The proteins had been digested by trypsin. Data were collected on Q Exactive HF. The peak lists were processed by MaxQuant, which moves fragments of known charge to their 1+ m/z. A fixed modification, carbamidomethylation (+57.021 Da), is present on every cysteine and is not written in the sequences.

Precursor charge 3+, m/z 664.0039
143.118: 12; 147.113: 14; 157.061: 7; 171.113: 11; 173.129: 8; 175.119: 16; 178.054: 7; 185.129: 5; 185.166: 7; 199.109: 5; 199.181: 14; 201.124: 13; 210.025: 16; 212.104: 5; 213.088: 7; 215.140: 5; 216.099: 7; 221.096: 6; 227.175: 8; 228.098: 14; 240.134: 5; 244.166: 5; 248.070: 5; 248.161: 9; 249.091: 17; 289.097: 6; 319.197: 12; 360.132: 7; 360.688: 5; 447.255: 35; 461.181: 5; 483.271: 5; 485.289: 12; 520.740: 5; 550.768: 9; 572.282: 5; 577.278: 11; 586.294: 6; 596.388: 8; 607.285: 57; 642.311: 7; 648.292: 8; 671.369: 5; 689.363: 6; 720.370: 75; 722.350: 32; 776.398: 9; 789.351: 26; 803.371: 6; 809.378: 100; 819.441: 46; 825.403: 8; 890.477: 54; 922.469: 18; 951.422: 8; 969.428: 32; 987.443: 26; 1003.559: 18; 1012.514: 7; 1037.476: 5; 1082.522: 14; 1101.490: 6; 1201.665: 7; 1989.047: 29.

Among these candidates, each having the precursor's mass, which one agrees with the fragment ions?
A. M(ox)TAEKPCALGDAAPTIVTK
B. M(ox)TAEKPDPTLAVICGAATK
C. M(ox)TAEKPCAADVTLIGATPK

Pick B, M(ox)TAEKPDPTLAVICGAATK.

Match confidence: very high, 99%
Annotated peaks: 720.37 (y7+), 607.29 (y6+), 890.48 (y9+), 819.44 (y8+), 447.26 (y5+), 969.43 (b9-H2O+), 789.35 (b7+), 987.44 (b9+), 1003.56 (y10+), 249.09 (b2+), 147.11 (y1+), 1082.52 (b10-H2O+), 319.20 (y3+), 143.12 (internal-AV-CO), 171.11 (internal-AV), 577.28 (b11-H2O++), 248.16 (y2+), 550.77 (b10++), 213.09 (internal-PD), 360.13 (internal-CGAA), 1201.67 (y12+), 221.10 (a2+), 586.29 (b11++), 289.10 (internal-CGA), 360.69 (y7++), 199.11 (internal-PT), 215.14 (internal-TL), 185.13 (internal-LA)